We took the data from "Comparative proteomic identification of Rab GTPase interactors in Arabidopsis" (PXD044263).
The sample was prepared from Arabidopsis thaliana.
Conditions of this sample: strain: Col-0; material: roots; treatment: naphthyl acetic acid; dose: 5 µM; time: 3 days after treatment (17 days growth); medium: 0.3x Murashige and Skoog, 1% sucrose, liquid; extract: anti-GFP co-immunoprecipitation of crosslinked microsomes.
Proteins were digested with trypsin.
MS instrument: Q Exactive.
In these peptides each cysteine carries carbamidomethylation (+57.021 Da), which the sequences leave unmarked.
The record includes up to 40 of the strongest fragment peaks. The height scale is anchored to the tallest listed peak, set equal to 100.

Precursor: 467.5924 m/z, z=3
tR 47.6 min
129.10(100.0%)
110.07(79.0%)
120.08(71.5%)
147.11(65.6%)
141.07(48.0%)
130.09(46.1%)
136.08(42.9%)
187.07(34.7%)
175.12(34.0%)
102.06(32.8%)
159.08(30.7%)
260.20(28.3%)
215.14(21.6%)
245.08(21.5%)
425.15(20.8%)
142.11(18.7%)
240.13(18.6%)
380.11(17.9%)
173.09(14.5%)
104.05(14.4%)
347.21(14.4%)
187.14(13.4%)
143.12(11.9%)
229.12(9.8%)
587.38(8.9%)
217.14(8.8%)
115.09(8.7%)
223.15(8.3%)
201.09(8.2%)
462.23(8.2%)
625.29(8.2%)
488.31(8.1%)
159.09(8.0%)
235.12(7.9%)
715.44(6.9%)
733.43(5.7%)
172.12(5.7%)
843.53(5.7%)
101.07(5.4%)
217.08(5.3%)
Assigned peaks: y1 = 147.11; y2 = 260.20; y4 = 488.31; y5 = 587.38; y6 = 715.44; y7 = 843.53; b2 = 187.07; y1-H2O = 129.10; y1-NH3 = 130.09; a2 = 159.08; Q immonium = 101.07; E immonium = 102.06
Suggested sequence: ADELEKQVEVLK
Est. probability: 0.99
Competing matches: n/a
Mods: none | Mass error: -0.3 ppm | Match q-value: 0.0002 | Neutral mass: 1399.755 Da | Stretches of unproven order: A1-D2, E3-E5, E9-V10